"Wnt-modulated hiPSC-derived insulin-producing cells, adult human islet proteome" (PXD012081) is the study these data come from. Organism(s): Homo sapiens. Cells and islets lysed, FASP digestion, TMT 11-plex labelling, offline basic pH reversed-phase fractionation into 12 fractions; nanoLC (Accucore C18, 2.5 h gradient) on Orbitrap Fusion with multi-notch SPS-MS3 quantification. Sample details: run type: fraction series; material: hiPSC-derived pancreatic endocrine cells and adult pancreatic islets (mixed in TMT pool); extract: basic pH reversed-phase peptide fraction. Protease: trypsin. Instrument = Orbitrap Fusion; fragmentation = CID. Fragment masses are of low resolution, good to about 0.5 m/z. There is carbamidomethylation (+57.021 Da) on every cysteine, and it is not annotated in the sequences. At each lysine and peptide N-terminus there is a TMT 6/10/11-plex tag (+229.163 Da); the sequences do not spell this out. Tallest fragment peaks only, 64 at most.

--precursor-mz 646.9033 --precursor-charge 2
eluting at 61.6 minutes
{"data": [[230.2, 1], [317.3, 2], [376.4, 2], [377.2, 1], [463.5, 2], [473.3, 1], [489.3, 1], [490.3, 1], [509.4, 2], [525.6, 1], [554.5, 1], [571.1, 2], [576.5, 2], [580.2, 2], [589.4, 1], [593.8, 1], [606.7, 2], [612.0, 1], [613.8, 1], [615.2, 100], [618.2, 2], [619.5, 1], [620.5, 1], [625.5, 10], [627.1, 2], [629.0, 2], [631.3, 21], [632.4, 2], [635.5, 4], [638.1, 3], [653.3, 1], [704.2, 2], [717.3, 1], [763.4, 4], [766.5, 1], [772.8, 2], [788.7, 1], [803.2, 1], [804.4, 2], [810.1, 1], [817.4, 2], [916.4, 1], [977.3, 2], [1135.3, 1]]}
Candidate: M[Oxidation]VLQLSK (90%)
Elemental formula: C52[13C]8H107N11[15N]2O15S; Calculated mass: 1291.7939 Da; Precursor error: -1.5 ppm; Share of listed intensity explained: 3%; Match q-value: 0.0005; Source protein: CCR4-NOT transcription complex subunit 9 (CNOT9, Q92600); Organism: Homo sapiens; Neutral mass: 1291.792 Da; Order not fixed by the main ion series: M1-L5
Annotated peaks:
376.4  y1+
463.5  y2+
638.1  precursor-H2O++